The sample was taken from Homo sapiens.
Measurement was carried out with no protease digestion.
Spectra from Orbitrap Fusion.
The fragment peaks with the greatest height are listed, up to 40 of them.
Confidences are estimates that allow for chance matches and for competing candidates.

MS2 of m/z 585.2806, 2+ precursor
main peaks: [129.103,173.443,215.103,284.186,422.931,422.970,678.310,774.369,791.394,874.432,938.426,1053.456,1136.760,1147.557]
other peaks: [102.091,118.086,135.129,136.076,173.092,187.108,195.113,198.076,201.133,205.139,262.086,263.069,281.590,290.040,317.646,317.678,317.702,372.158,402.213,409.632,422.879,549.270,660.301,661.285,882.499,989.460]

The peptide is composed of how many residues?
9 residues in total.

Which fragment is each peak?
y1: 118.086
b4: 549.270
b5: 678.310
b6: 791.394
b7: 938.426
y2-17: 215.103
b5-18: 660.301
b5-17: 661.285
b6-17: 774.369
b7-64: 874.432
immonium Y: 136.076

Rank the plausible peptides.
* KEYQELM[Oxidation]NV | 99%

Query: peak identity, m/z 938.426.
The peak at m/z 938.426 is the ion b7, which here means the first 7 residues (KEYQELM), charge 1+.

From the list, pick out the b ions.
b4, b5, b6 and b7.

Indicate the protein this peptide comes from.
Keratin, type II cytoskeletal 6A (KRT6A, P02538), residues 446 to 454; number of other genes with the same peptide: 2.

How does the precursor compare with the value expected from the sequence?
The calculated m/z comes out at 585.2790, for an error of +2.8 ppm.